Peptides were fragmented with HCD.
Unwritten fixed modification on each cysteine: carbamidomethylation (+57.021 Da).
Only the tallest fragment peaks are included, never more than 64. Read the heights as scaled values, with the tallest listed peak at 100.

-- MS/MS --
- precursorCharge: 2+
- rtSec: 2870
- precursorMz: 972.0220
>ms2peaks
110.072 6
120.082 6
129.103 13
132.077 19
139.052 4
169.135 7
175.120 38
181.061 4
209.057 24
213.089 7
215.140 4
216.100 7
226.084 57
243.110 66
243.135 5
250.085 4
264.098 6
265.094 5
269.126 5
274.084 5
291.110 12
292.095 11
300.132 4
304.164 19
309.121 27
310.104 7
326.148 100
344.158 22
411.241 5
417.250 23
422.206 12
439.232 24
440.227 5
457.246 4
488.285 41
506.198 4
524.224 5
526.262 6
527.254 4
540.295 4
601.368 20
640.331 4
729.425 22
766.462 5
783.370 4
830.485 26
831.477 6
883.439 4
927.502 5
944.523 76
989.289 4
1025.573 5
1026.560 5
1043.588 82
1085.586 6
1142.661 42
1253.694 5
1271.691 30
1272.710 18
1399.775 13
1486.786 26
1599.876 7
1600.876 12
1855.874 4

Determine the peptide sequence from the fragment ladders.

The 2+ precursor ion, m/z 972.0220, has neutral mass 1942.029 Da.

y ladder (C-terminus first), start = water + proton (19.018):
y1 175.120: +156.102 = R
y2 304.164: +129.044 = E
y3 417.250: +113.086 = L/I
y4 488.285: +71.035 = A
y5 601.368: +113.083 = L/I
y6 729.425: +128.057 = Q
y7 830.485: +101.060 = T
y8 944.523: +114.038 = N
y9 1043.588: +99.065 = V
y10 1142.661: +99.073 = V
y11 1271.691: +129.030 = E
y13 1486.786: +215.095 = possibly N + T, or Q + S
y14 1599.876: +113.090 = L/I
From the final y ion to the full peptide (MH+): 343.16 = a gap that this step does not resolve

The b ions, taken from the N-terminus, build up from a proton (1.007):
b2 243.110: +242.103 = possibly N + Q
b3 344.158: +101.048 = T
b4 457.246: +113.088 = L/I

Partial sequence: [gap 242.103]TL[gap 215.095]EVVNTQLALER. Any L could be I.

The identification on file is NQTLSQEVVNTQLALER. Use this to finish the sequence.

242.103 = NQ (calculated 242.102)
215.095 = SQ (calculated 215.091)
The whole peptide comes to 1942.012 Da, against 1942.029 measured.

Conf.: confident, 99%
What each peak is:
y1 +R 175.120
y2 +E 304.164
y3 +L 417.250
y4 +A 488.285
y5 +L 601.368
y6 +Q 729.425
y7 +T 830.485
y8 +N 944.523
y9 +V 1043.588
y10 +V 1142.661
y11 +E 1271.691
y12 +Q 1399.775
y13 +S 1486.786
y14 +L 1599.876
b2 +NQ 243.110
b3 +T 344.158
b4 +L 457.246
y8-NH3 927.502
y9-H2O 1025.573
y9-NH3 1026.560
y11-H2O 1253.694
b2-NH3 226.084
b3-H2O 326.148
b4-H2O 439.232
b5-H2O 526.262
b5-NH3 527.254
b7-H2O 783.370
TL internal 215.140
SQ internal 216.100
LE internal 243.135
y14 M+1 1600.876